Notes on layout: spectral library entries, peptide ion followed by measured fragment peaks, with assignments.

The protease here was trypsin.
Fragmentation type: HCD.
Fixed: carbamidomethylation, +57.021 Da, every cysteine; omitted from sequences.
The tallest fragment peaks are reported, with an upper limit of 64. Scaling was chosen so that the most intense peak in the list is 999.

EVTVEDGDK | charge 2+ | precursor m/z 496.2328
101.071	37	?
102.055	84	a1
129.102	149	y1-H2O
130.050	53	?
130.086	47	y1-NH3
147.113	138	y1
148.508	70	?
156.102	35	?
157.061	31	?
171.076	28	?
173.128	442	?
175.071	224	?
175.119	90	?
178.316	252	?
178.322	96	?
183.113	432	?
185.055	70	?
189.087	60	?
199.071	38	?
201.123	956	a2
203.066	131	?
211.107	124	b2-H2O
217.081	66	?
229.118	113	b2
240.097	31	?
244.092	37	?
254.077	77	?
258.108	39	?
262.139	60	y2
272.087	125	?
278.664	48	?
288.203	38	?
294.144	67	?
297.119	57	?
312.155	188	b3-H2O
319.161	328	y3
327.130	28	?
330.165	34	b3
345.140	42	?
365.218	182	?
375.234	184	?
383.119	34	?
383.228	27	?
386.700	47	?
393.213	57	?
399.115	28	?
401.131	28	?
417.125	38	int EDGD
434.188	308	y4
446.271	327	?
527.210	31	?
545.219	307	y5-H2O
557.304	90	?
563.230	999	y5
574.330	420	?
617.239	36	?
662.298	398	y6
685.361	49	?
703.372	267	?
745.334	47	y7-H2O
763.345	776	y7
772.390	32	?
790.404	374	?
887.420	30	?
Probability: 0.99

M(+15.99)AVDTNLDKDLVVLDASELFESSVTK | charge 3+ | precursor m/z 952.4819
178.318	999	?
185.165	112	?
191.085	161	a2
201.123	157	int VT
219.079	183	b2
248.160	145	y2
282.181	105	?
284.124	107	?
318.148	295	b3
328.186	110	int DLV
353.219	112	?
395.102	116	?
433.175	105	b4
434.260	260	y4
521.293	287	y5
530.329	97	?
560.252	347	b10 2+
602.797	253	?
616.794	440	b11 2+
650.335	377	y6
652.331	213	?
666.328	318	b12 2+
715.863	179	b13 2+
761.350	193	b7
797.403	685	y7
829.918	111	b15 2+
854.418	222	?
876.374	105	b8
876.791	245	?
899.397	107	?
910.487	590	y8
1011.955	106	?
1014.510	133	?
1039.529	339	y9
1082.035	128	?
1085.486	291	?
1113.577	120	?
1119.496	210	b10
1121.005	164	?
1121.508	310	?
1126.560	735	y10
1138.575	171	?
1156.523	247	?
1174.096	119	?
1174.596	250	?
1187.582	102	?
1189.530	153	?
1197.596	516	y11
1203.631	100	?
1209.620	127	?
1210.116	241	?
1221.042	128	?
1232.581	389	b11
1266.660	100	?
1270.146	143	?
1294.613	134	y12-H2O
1312.623	881	y12
1314.667	127	?
1331.646	548	b12
1425.707	558	y13
1430.714	259	b13
1492.758	119	?
1524.772	309	y14
1623.834	100	y15
Probability: 0.98

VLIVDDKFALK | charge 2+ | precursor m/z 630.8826
120.081	129	imm(F)
129.102	424	y1-H2O
130.086	87	y1-NH3
133.043	119	?
136.076	124	?
147.113	220	y1
157.133	48	?
175.119	71	?
178.316	167	?
183.113	82	?
185.165	834	a2
186.123	72	?
199.180	134	int LI-CO
201.123	173	?
207.113	79	?
213.159	910	b2
227.175	82	int LI
229.118	182	?
260.197	171	y2
276.065	106	?
301.114	76	?
322.155	50	?
326.243	184	b3
373.280	123	?
462.128	60	?
468.263	144	y8 2+
472.349	120	?
478.302	115	y4
500.235	50	?
516.773	90	?
524.805	392	y9 2+
561.196	50	?
571.417	95	?
577.260	52	?
581.347	195	y10 2+
606.396	129	y5
607.286	60	?
660.265	59	?
676.223	48	?
676.330	94	?
686.444	142	?
690.343	50	?
718.376	64	?
721.423	168	y6
729.425	62	?
741.376	69	?
749.393	98	?
757.481	176	?
775.292	50	?
781.419	66	?
789.412	220	?
812.414	94	?
836.450	660	y7
872.508	301	?
888.375	48	?
902.497	129	?
935.518	999	y8
987.511	57	?
990.491	68	?
1001.566	67	b9
1032.537	245	?
1048.601	839	y9
1147.563	204	?
1161.685	69	y10
Probability: 0.99